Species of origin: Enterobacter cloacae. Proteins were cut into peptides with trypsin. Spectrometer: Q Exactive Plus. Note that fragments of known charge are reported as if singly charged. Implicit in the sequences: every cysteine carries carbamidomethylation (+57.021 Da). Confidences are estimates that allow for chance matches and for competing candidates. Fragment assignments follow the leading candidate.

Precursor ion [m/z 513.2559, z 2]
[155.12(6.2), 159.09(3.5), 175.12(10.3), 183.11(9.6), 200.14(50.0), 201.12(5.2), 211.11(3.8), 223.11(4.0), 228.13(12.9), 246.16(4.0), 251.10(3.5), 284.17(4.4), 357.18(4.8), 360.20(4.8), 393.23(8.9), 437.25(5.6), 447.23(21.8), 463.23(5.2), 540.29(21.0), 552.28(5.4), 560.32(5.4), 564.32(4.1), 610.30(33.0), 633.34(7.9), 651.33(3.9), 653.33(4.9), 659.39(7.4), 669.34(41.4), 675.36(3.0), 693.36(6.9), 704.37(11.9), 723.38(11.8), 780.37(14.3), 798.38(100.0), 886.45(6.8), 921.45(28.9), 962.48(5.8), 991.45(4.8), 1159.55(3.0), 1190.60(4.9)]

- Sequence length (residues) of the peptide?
  Residue count: 8.

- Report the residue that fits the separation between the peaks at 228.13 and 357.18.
  The spacing of 129.05 matches glutamate (E), whose residue mass is 129.04.

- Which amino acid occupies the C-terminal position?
  Arginine, R.

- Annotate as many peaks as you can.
  175.12 -> y1; 200.14 -> a2; 211.11 -> b2-NH3; 228.13 -> b2; 246.16 -> y2; 357.18 -> b3; 393.23 -> y3; 447.23 -> y7-H2O(2+); 540.29 -> y4; 651.33 -> y5-H2O; 669.34 -> y5; 798.38 -> y6

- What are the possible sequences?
  NLEEFFAR
Confidence in the match: 99%
Alternative assignments: none

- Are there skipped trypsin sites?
  The peptide contains none.